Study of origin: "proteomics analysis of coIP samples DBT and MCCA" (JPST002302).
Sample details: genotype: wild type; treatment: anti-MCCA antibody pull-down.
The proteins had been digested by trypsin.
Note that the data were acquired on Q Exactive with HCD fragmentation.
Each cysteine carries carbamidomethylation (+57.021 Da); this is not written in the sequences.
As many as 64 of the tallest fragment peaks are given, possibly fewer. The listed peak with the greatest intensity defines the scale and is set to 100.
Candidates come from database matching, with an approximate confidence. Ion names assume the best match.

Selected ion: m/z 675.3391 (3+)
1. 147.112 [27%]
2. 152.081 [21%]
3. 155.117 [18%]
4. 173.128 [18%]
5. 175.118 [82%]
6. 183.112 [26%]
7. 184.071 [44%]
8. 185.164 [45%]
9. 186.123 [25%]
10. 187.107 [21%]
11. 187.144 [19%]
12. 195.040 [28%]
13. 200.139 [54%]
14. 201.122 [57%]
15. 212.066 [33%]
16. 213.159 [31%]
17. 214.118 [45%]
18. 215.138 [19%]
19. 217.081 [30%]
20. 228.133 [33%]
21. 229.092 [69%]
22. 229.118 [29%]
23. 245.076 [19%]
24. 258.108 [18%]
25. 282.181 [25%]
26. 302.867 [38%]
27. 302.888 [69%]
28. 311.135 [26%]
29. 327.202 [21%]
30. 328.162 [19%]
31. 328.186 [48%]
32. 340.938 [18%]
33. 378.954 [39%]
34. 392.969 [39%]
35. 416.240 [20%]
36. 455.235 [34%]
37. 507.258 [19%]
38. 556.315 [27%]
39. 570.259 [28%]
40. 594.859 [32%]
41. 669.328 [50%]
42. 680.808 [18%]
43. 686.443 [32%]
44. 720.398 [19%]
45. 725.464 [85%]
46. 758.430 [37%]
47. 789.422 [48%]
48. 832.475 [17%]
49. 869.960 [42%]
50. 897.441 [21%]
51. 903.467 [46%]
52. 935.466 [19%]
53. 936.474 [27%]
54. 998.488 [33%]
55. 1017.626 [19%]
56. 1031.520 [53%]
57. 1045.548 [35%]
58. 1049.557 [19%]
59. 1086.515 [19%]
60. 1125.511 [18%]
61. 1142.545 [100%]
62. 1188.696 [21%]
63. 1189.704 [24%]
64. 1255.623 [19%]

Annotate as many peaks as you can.
147.112	y1
455.235	y4
570.259	y5
669.328	y6
897.441	y8
998.488	y9
1142.545	y11
1255.623	y12
229.092	b2
328.162	b3
1125.511	y11-NH3
212.066	b2-NH3
311.135	b3-NH3
327.202	int(LVN)
328.186	int(VDL)

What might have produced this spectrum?
NNVDLVNIGSTDIVDGNHK
Estimated confidence: 99%

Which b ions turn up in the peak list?
b2 and b3.